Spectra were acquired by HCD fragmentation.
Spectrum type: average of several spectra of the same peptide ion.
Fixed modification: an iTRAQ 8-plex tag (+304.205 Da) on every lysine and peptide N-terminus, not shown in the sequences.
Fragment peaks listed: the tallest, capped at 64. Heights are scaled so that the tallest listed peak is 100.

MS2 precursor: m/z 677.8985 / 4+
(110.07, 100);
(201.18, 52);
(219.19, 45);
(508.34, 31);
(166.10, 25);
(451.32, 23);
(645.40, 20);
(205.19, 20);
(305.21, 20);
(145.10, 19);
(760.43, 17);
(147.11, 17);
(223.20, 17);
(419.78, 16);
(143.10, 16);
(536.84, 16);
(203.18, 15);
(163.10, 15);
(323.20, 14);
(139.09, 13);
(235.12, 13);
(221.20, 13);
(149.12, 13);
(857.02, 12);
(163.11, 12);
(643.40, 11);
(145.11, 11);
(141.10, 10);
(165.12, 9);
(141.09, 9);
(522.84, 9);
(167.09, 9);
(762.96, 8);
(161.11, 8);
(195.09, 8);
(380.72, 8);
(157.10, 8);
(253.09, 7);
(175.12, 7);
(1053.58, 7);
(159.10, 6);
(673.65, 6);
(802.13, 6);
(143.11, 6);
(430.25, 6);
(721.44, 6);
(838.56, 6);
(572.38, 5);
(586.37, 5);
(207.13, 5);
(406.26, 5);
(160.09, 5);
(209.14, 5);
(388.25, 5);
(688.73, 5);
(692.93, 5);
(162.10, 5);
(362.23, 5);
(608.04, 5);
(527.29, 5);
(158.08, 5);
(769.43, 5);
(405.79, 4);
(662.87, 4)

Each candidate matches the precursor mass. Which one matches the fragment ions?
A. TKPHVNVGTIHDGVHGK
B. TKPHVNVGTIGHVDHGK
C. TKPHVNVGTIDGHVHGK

Candidate B.

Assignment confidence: high, 99%
Annotated peaks:
mz,ion
451.32,y1
508.34,y2
645.40,y3
323.20,y3(2+)
760.43,y4
380.72,y4(2+)
430.25,y5(2+)
1053.58,y7
527.29,y7(2+)
662.87,y10(2+)
769.43,y12(2+)
406.26,b1
838.56,b2
419.78,b2(2+)
536.84,b4(2+)
586.37,b5(2+)
643.40,b6(2+)
692.93,b7(2+)
721.44,b8(2+)
857.02,b11(2+)
688.73,b14(3+)
762.96,b9-H2O(2+)
673.65,p-NH3(4+)
157.10,internal-VG
167.09,internal-GH-CO
195.09,internal-GH
207.13,internal-PH-CO
235.12,internal-PH
253.09,internal-DH
110.07,Imm-H
305.21,tag ion